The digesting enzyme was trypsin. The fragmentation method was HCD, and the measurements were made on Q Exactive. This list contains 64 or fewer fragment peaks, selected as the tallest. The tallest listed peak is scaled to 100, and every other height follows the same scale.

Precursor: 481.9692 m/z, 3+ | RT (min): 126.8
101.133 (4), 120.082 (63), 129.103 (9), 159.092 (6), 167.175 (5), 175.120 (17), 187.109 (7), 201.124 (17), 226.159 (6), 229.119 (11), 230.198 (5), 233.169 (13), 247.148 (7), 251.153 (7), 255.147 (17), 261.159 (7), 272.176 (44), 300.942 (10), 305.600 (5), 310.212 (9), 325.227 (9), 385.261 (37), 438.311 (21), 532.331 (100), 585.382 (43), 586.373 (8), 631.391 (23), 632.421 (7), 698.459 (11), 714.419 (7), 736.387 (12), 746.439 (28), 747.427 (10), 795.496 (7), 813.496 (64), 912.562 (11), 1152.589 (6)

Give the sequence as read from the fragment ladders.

With a charge of 3+, the precursor at m/z 481.9692 amounts to 1442.886 Da as a neutral molecule.

Beginning at water plus a proton (19.018), read the y ions from the C-terminus:
y1 175.120: +156.102 = R
y2 272.176: +97.056 = P
y3 385.261: +113.085 = L/I
y4 532.331: +147.070 = F
y5 631.391: +99.060 = V
From the end of the y ladder to the whole peptide (MH+): 812.50 = a gap that this step does not resolve

The b ions, taken from the N-terminus, build up from a proton (1.007):
b2 226.159: +225.152 = perhaps K + P (order unknown)
b3 325.227: +99.068 = V
b4 438.311: +113.084 = L/I
b5 585.382: +147.071 = F
b6 698.459: +113.077 = L/I
b7 813.496: +115.037 = D
b8 912.562: +99.066 = V

Partial sequence: (225.152 Da)VLFLDVFLPR. I and L are not distinguished.

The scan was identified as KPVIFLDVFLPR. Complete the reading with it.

The gap of 225.152 is KP, calculated 225.148.
Calculated mass 1442.865 Da; observed 1442.886 Da.

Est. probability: 99%
Annotation:
ion	m/z
imm F	120.08
y1	175.12
int. LD-CO	201.12
b2	226.16
int. LD	229.12
int. VF	247.15
y2-NH3	255.15
y2	272.18
b3	325.23
y3	385.26
b4	438.31
y4	532.33
b5	585.38
y5	631.39
b6	698.46
y6	746.44
b7-H2O	795.50
b7	813.50
b8	912.56